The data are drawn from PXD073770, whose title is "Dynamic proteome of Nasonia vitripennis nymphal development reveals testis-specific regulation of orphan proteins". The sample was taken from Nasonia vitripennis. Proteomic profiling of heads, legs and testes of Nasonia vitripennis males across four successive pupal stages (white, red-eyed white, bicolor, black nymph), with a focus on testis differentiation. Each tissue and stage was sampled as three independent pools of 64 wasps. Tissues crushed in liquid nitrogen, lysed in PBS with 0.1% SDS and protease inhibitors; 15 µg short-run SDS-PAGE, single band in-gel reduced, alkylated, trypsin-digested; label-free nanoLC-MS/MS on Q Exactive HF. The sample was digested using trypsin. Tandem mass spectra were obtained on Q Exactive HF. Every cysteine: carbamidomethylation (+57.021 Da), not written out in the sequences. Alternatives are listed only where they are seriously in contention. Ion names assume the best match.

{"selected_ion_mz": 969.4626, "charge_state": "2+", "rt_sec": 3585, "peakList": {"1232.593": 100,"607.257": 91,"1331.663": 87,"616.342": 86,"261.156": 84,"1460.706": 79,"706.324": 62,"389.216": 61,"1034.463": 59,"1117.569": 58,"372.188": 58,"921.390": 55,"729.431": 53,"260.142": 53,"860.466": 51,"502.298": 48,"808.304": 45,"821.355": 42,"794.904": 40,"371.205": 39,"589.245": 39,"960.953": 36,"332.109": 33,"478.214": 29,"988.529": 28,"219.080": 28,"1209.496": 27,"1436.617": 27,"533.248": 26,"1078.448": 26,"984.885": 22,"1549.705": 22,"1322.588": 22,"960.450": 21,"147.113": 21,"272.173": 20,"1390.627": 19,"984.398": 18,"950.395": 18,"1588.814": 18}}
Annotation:
| m/z | ion |
|---|---|
| 147.113 | y1 +K |
| 261.156 | y2 +N |
| 389.216 | y3 +Q |
| 502.298 | y4 +I |
| 616.342 | y5 +N |
| 729.431 | y6 +L |
| 860.466 | y7 +M |
| 988.529 | y8 +Q |
| 1117.569 | y9 +E |
| 1232.593 | y10 +D |
| 1331.663 | y11 +V |
| 1460.706 | y12 +E |
| 1588.814 | y13 +K |
| 794.904 | y13++ |
| 219.080 | b2 +MS |
| 478.214 | b4 +MK |
| 607.257 | b5 +E |
| 706.324 | b6 +V |
| 821.355 | b7 +D |
| 950.395 | b8 +E |
| 1078.448 | b9 +Q |
| 1209.496 | b10 +M |
| 1322.588 | b11 +L |
| 1436.617 | b12 +N |
| 1549.705 | b13 +I |
| 371.205 | y3-H2O |
| 372.188 | y3-NH3 |
| 332.109 | b3-H2O |
| 589.245 | b5-H2O |
| 960.450 | p-H2O++ |
| 960.953 | p-NH3++ |
| 260.142 | int MK |
Proposed sequence: MSMKEVDEQMLNIQNK
Posterior probability: 0.99
Competing matches: -
Mods: none
Elemental formula: C79H136N22O28S3
Calculated monoisotopic mass: 1936.9057 Da
Matched intensity: 85%
Bonds covered: 14 of 15
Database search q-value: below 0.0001
Order not fixed by the main ion series: M1-S2